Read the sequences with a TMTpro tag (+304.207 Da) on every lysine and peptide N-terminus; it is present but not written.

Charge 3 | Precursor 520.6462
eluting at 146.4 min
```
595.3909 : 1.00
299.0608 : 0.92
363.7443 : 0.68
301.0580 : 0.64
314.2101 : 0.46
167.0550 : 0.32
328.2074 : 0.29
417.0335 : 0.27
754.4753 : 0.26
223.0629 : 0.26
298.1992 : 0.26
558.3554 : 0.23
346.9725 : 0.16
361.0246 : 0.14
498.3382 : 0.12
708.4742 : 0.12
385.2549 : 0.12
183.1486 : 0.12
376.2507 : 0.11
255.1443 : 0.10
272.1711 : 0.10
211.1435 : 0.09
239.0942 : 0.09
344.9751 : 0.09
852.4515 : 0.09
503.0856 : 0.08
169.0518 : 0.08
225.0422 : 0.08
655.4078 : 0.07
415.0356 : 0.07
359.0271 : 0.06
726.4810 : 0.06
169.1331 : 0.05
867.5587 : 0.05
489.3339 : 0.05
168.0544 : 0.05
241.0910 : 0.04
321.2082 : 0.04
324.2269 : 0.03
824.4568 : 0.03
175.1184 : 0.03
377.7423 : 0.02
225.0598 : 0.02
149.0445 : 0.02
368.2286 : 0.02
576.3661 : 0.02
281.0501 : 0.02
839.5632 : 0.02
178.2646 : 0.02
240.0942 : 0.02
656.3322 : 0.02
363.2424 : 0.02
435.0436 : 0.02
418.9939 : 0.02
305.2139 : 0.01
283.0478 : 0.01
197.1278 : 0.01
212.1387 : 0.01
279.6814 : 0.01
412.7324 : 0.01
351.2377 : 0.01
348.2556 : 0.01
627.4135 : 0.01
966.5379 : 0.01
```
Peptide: ALS(+79.97)PVIPIIPR
Reliability: about even, 50%
Lower-ranked matches: ALS(+79.97)PVIPLIPR (about even, 50%)
These differ only by I and L, which have the same mass.
Peak labels, assuming the first:
| m/z | ion |
|---|---|
| 175.12 | y1+ |
| 255.14 | y2-NH3+ |
| 272.17 | y2+ |
| 298.20 | y5++ |
| 305.21 | cleaved tag |
| 324.23 | internal IPI |
| 348.26 | a1+ |
| 368.23 | y3-NH3+ |
| 376.25 | b1+ |
| 385.25 | y3+ |
| 489.33 | b2+ |
| 498.34 | y4+ |
| 558.36 | b3-H3PO4+ |
| 595.39 | y5+ |
| 655.41 | b4-H3PO4+ |
| 656.33 | b3+ |
| 708.47 | y6+ |
| 754.48 | b5-H3PO4+ |
| 824.46 | a5+ |
| 852.45 | b5+ |
| 867.56 | b6-H3PO4+ |

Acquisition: Sample conditions: fraction: 1. Proteins were cut into peptides with trypsin. The fragments were produced by HCD.